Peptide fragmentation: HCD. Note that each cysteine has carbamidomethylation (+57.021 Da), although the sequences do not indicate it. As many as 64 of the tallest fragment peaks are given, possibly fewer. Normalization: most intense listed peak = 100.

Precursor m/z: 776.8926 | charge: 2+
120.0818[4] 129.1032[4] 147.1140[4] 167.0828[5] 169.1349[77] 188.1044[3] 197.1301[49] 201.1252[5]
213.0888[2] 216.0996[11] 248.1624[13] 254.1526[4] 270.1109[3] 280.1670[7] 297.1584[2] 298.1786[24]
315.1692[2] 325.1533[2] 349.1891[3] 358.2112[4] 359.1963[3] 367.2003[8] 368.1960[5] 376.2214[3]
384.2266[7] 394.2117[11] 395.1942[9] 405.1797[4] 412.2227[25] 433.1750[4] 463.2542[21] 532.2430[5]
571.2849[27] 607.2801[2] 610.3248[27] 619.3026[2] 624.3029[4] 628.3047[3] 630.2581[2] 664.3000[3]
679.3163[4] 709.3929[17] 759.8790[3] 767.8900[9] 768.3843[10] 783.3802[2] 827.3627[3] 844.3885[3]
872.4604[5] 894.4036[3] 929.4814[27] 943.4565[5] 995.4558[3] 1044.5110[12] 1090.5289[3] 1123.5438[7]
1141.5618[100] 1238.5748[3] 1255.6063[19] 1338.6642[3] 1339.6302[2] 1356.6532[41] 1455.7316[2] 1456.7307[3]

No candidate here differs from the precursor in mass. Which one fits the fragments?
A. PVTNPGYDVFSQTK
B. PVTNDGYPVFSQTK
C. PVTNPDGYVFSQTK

C (PVTNPDGYVFSQTK). The counts of b and y ions that match are 19 for A, 18 for B and 22 for C.

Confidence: 0.99
What each peak is:
* 1141.5618 = y10
* 169.1349 = a2
* 197.1301 = b2
* 1356.6532 = y12
* 610.3248 = y5
* 929.4814 = y8
* 571.2849 = y10 2+
* 412.2227 = b4
* 298.1786 = b3
* 463.2542 = y4
* 1255.6063 = y11
* 709.3929 = y6
* 248.1624 = y2
* 1044.5110 = y9
* 216.0996 = internal TN
* 394.2117 = b4-H2O
* 768.3843 = parent-NH3 2+
* 767.8900 = parent-H2O 2+
* 395.1942 = b4-NH3
* 280.1670 = b3-H2O
* 1123.5438 = y10-H2O
* 384.2266 = a4
* 532.2430 = internal PDGYV
* 943.4565 = b9
* 872.4604 = y7
* 201.1252 = internal VT
* 147.1140 = y1
* 624.3029 = b6
* 120.0818 = imm(F)
* 433.1750 = internal PDGY
* 129.1032 = y1-H2O
* 358.2112 = y3-H2O
* 679.3163 = internal PDGYVF
* 664.3000 = b7-NH3
* 376.2214 = y3
* 844.3885 = b8
* 1238.5748 = y11-NH3
* 270.1109 = internal PDG
* 359.1963 = y3-NH3
* 1456.7307 = y13 13C
* 628.3047 = y11 2+
* 1090.5289 = b10
* 188.1044 = internal TN-CO
* 827.3627 = b8-NH3
* 607.2801 = b6-NH3
* 619.3026 = y11-H2O 2+
* 213.0888 = internal PD
* 1455.7316 = y13
* 315.1692 = internal VTN
* 1339.6302 = y12-NH3
* 297.1584 = internal VTN-H2O